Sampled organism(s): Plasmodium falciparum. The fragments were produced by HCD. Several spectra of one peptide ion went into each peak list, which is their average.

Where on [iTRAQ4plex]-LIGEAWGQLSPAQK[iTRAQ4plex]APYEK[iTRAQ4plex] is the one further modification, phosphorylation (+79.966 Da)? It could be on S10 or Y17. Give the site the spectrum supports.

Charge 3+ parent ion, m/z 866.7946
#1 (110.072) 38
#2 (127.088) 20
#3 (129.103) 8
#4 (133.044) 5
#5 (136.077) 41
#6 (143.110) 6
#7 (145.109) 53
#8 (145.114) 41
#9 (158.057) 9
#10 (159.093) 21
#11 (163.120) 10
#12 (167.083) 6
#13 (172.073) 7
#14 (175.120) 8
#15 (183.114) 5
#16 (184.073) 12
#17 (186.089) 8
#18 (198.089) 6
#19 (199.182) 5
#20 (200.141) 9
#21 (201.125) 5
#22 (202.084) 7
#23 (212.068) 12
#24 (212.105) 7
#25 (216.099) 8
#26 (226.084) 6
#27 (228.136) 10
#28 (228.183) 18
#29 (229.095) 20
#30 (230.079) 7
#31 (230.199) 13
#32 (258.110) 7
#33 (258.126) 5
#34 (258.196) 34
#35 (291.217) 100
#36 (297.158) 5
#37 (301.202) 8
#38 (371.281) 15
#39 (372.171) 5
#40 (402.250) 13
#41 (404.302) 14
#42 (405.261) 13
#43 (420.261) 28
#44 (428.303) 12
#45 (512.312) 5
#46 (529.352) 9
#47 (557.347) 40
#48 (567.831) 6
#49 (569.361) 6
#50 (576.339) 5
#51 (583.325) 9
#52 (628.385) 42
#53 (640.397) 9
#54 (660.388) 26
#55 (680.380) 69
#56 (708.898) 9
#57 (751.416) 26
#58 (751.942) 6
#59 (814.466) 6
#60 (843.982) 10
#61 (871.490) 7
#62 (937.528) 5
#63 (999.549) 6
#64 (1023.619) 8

site: S10 | peptide: [iTRAQ4plex]-LIGEAWGQLS[Phospho]PAQK[iTRAQ4plex]APYEK[iTRAQ4plex]. Ion evidence (y9++ at 660.388, y4 at 680.380 and y5 at 751.416) fits S10, not Y17.

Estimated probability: 99%
Peak assignments:
- 136.077: Imm-Y
- 145.109: whole tag
- 159.093: Imm-W
- 186.089: int GQ
- 230.199: a1
- 258.110: int GEA
- 258.126: int AW
- 258.196: b1
- 291.217: y1
- 297.158: int PAQ
- 371.281: b2
- 372.171: int WGQ
- 402.250: y2-H2O
- 420.261: y2
- 428.303: b3
- 512.312: y6++
- 529.352: a4
- 557.347: b4
- 567.831: y7-NH3++
- 569.361: int PAQK[iTRAQ4plex]
- 576.339: y7++
- 583.325: y3
- 628.385: b5
- 640.397: int PAQK[iTRAQ4plex]A
- 660.388: y9++
- 680.380: y4
- 751.416: y5
- 814.466: b6
- 843.982: y13-H3PO4++
- 871.490: b7
- 999.549: b8
- 1023.619: y6